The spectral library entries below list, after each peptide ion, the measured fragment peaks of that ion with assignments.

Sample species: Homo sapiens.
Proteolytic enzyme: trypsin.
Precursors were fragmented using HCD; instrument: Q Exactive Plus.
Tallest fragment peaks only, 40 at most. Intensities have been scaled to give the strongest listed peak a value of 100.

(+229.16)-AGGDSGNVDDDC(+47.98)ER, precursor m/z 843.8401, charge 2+
136.062 2
157.108 2 y1-H2O
158.092 6 y1-NH3
175.119 100 y1
230.170 10 intact tag
269.124 3
273.212 4 a1
286.150 14 y2-H2O
287.134 3 y2-NH3
301.207 9 b1
304.161 75 y2
314.145 2
358.227 4 b2
373.182 3
415.249 3 b3
455.154 3 y3
458.291 2
530.276 25 b4
617.307 5 b5
674.329 5 b6
691.356 2
760.377 6 a7
788.372 25 b7
789.352 3
793.845 2
802.851 3
859.445 10 a8
887.440 9 b8
1002.466 13 b9
1117.493 10 b10
1214.509 4 b11-H2O
1215.494 2 b11-NH3
1232.520 26 b11
1257.552 3
1258.536 2
1275.562 10
1283.531 2
1301.541 7
1402.590 3
1430.583 4
Match probability: 90%

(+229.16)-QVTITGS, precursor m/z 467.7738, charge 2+
145.060 37 y2-H2O
159.076 18 internal TG
163.071 16 y2
173.128 3
176.159 3
185.055 4
187.144 4 internal TI-CO
202.082 3
203.066 3
215.138 3 internal TI
215.154 3
230.170 17 intact tag
231.043 3
246.108 19 y3-H2O
256.672 3
264.118 4 y3
270.670 9
279.675 10
300.064 5
313.214 3
330.232 9 a1
358.227 48 b1
376.274 16
429.301 10 a2
457.295 58 b2
487.306 7
504.332 11
514.317 21
514.353 5
530.348 8 a3
540.332 38 b3-H2O
558.343 100 b3
627.400 3
643.431 10 a4
653.416 10 b4-H2O
671.426 19 b4
728.446 3
772.473 4 b5
776.496 3
779.505 2
Match probability: 95%

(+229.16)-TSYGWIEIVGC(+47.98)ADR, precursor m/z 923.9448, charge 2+
120.081 4
136.075 4 imm Y
138.055 11
158.092 5 y1-NH3
168.065 3
175.119 53 y1
204.086 3
212.103 4
230.170 15 intact tag
255.108 6
272.134 8 y2-H2O
273.119 4 y2-NH3
290.145 100 y2
303.222 3 a1
331.216 7 b1
343.171 5 y3-H2O
361.182 59 y3
376.274 8
418.248 9 b2
487.224 5
494.164 3 y4-H2O
512.175 7 y4
553.316 6 a3
569.196 4 y5
581.311 9 b3
638.333 20 b4
668.265 3 y6
796.417 24 a5
824.412 37 b5
882.956 5
906.485 3
909.501 6 a6
937.495 23 b6
1038.541 7 a7
1066.537 57 b7
1151.628 4 a8
1179.621 20 b8
1278.688 8 b9
1335.710 10 b10
1404.727 5
Match probability: 90%